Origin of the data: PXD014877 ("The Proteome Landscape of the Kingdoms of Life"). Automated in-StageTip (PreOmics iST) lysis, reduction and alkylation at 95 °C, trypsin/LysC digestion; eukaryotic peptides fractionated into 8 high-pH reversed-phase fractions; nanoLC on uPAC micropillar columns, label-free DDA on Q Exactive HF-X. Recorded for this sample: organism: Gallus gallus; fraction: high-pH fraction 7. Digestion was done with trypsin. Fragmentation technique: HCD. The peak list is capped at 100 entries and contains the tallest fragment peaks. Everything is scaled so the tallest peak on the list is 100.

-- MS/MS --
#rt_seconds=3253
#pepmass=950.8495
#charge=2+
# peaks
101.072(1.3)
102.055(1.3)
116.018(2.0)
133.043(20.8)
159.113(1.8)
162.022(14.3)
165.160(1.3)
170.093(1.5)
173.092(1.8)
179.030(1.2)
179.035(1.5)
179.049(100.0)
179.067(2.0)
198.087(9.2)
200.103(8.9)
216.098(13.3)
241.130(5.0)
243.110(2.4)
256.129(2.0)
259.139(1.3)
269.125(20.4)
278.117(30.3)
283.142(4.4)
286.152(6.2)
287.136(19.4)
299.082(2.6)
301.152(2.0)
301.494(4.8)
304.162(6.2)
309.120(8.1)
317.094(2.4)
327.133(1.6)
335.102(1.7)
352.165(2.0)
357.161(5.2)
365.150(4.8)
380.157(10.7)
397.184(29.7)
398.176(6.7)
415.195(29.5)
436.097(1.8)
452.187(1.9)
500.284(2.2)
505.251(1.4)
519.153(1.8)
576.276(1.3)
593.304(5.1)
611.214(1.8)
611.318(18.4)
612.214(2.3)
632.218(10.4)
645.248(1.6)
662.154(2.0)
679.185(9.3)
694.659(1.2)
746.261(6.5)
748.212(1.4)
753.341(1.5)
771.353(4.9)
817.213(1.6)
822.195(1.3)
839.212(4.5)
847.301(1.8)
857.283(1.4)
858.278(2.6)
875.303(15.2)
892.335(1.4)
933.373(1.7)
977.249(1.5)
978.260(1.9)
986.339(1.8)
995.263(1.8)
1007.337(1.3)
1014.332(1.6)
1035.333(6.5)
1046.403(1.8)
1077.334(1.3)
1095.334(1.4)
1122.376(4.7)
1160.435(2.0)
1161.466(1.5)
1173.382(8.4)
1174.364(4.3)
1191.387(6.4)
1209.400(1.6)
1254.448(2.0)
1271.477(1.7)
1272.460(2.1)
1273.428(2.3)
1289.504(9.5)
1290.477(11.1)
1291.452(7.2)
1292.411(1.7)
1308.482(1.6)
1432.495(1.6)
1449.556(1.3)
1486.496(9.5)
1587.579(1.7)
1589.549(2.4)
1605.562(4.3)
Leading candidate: GGTAQPVC(cam)C(cam)DNEC(cam)SSVC(cam)
Assignment confidence: 0.99
Chemical formula: C70H113N23O31S4
Cleavages seen: 12 of 16
Termini: one end was not made by the enzyme
Fragment matches: 179.049 (y1), 278.117 (y2), 397.184 (b5-H2O), 415.195 (b5), 133.043 (imm C(cam)), 269.125 (b4-H2O), 287.136 (b4), 611.318 (b7), 216.098 (b3), 632.218 (PVC(cam)C(cam)D internal), 1486.496 (y12), 1289.504 (b12), 198.087 (b3-H2O), 200.103 (AQ internal), 746.261 (PVC(cam)C(cam)DN internal), 357.161 (PVC(cam) internal), 593.304 (b7-H2O), 771.353 (b8), 365.150 (y3), 283.142 (TAQ-H2O internal), 1605.562 (b15-H2O), 317.094 (C(cam)SS-H2O internal), 612.214 (y5), 1272.460 (b12-NH3), 301.152 (TAQ internal), 1160.435 (b11), 452.187 (y4), 173.092 (TA internal), 436.097 (C(cam)C(cam)D internal), 1046.403 (b10), 519.153 (C(cam)DNE internal), 335.102 (C(cam)SS internal), 1271.477 (b12-H2O), 1432.495 (b13-NH3), 753.341 (b8-H2O), 101.072 (imm Q), 102.055 (imm E), 259.139 (a4)